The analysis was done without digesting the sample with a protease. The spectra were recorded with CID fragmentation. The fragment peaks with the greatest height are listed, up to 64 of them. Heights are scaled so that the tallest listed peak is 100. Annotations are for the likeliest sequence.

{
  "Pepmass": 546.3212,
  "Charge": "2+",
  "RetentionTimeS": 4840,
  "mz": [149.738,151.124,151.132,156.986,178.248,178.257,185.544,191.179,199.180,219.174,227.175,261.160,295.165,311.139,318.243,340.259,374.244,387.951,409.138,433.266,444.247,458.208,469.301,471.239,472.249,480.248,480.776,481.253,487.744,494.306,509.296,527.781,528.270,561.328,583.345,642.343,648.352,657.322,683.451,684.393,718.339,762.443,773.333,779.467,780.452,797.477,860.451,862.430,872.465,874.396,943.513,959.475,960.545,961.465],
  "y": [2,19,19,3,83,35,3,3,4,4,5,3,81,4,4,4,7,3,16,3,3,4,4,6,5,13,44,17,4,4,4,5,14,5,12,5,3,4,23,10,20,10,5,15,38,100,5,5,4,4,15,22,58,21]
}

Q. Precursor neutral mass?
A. Take the m/z, subtract 1.00728, multiply what remains by 2, and you get 1090.628 Da.

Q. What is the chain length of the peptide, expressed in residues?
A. The peptide has 9 residues.

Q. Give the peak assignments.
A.
- 295.165: y2+
- 509.296: y4+
- 227.175: b2+
- 340.259: b3+
- 469.301: b4+
- 583.345: b5+
- 684.393: b6+
- 797.477: b7+
- 960.545: b8+
- 779.467: b7-H2O+
- 780.452: b7-NH3+
- 943.513: b8-NH3+
- 199.180: a2+

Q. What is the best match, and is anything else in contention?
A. IILENTIYL (near certain)
Looks chimeric with: FLLPVINEM(ox) (2+, m/z 546.29): b2+ 261.160, b3+ 374.244, y3+ 409.138, b6+ 683.451, y6+ 718.339